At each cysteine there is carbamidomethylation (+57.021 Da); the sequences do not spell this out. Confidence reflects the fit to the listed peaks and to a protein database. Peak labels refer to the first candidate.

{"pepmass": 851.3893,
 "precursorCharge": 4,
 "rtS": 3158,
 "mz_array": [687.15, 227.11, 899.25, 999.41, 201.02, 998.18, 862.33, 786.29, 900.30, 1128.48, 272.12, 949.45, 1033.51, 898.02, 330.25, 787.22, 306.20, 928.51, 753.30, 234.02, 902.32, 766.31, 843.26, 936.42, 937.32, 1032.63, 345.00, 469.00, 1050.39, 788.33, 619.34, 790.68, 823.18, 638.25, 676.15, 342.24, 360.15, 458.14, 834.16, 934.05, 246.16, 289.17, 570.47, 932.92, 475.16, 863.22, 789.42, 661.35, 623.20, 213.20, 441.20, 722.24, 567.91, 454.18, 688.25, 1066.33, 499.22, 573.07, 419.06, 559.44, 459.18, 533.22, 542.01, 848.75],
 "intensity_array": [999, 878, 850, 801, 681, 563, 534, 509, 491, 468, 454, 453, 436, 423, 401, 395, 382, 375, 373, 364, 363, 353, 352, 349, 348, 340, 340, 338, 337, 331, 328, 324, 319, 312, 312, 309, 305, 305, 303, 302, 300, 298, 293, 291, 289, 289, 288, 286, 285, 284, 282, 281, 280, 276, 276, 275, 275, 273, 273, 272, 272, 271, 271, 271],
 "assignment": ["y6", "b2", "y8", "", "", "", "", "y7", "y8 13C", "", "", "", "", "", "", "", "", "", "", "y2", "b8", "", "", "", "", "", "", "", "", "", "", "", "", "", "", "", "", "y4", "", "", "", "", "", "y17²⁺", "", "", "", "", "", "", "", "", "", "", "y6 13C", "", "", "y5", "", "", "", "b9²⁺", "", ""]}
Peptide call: LIMTEEANYCIAEAFNSGCTEVLVNDSHSK
Confidence: high
Not ruled out: n/a
Modified residues: only the fixed ones
Theoretical neutral mass: 3401.5214 Da
Mass error: +2.0 ppm

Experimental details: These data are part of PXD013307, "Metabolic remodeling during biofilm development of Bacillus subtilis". Organism(s): Bacillus subtilis subsp. subtilis NCIB 3610 = ATCC 6051 = DSM 10. The sample: strain: NCIB 3610; material: pellicle biofilm cells; time: 32 h. Digestion enzyme: trypsin. Ion dissociation was performed by HCD. The fragment scans are low resolution (about ±0.5 m/z).